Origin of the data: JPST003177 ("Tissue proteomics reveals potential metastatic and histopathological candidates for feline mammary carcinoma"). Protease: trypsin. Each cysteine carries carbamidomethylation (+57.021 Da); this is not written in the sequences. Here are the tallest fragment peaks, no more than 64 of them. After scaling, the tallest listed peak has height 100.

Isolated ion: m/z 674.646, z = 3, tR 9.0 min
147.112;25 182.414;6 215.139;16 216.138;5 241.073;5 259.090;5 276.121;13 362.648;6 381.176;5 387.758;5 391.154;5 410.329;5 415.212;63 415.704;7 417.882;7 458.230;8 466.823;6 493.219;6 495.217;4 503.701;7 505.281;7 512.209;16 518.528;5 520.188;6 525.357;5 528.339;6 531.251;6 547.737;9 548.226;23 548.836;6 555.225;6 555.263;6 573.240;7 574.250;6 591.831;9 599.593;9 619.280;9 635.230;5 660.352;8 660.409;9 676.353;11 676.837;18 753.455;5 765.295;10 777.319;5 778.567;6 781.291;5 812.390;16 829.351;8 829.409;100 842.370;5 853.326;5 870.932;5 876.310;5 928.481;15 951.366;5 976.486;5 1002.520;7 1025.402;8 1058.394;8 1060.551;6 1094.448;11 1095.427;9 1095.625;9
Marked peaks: 147.112 -> y1 +K; 829.409 -> y7; 415.212 -> y7^2+; 928.481 -> y8 +V; 1094.448 -> b11; 812.390 -> y7-NH3; 215.139 -> a2
Top candidate: EISSSSSSEEAVPNNTQQK
Certainty: tentative
Observed mass: 2020.916 Da